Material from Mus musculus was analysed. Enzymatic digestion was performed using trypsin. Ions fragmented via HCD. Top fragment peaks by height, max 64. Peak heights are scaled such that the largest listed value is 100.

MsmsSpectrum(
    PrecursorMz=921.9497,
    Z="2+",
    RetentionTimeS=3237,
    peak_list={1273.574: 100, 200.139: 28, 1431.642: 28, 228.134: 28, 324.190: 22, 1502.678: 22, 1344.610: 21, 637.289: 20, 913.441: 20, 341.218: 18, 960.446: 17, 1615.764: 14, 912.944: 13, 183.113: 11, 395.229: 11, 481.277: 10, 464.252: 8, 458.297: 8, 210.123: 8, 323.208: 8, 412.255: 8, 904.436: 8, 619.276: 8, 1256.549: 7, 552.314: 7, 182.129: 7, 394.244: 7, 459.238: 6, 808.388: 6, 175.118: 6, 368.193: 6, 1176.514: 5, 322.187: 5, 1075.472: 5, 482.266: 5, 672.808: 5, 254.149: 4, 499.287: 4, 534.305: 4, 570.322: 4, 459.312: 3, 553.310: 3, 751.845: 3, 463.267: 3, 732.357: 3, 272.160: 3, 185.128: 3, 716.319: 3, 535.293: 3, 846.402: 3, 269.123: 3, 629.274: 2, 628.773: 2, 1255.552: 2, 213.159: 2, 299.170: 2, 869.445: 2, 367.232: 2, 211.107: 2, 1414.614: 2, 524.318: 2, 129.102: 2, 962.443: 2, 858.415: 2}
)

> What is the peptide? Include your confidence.
QVLASAPTDNNLC[Carbamidomethyl]HFR [secure]

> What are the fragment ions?
175.118 [y1]; 185.128 [internal LA]; 200.139 [a2]; 210.123 [b2-H2O]; 211.107 [b2-NH3]; 213.159 [internal VL]; 228.134 [b2]; 254.149 [internal LAS-H2O]; 272.160 [internal LAS]; 322.187 [y2]; 323.208 [b3-H2O]; 324.190 [b3-NH3]; 341.218 [b3]; 394.244 [b4-H2O]; 395.229 [b4-NH3]; 412.255 [b4]; 481.277 [b5-H2O]; 499.287 [b5]; 552.314 [b6-H2O]; 570.322 [b6]; 619.276 [y4]; 628.773 [y10-NH3 2+]; 629.274 [y10-NH3 2+ isotope]; 637.289 [y10 2+]; 672.808 [y11 2+]; 716.319 [y12 2+]; 732.357 [y5]; 751.845 [y13 2+]; 808.388 [y14 2+]; 846.402 [y6]; 912.944 [precursor-H2O 2+]; 913.441 [precursor-NH3 2+]; 960.446 [y7]; 1075.472 [y8]; 1176.514 [y9]; 1255.552 [y10-H2O]; 1256.549 [y10-NH3]; 1273.574 [y10]; 1344.610 [y11]; 1414.614 [y12-NH3]; 1431.642 [y12]; 1502.678 [y13]; 1615.764 [y14]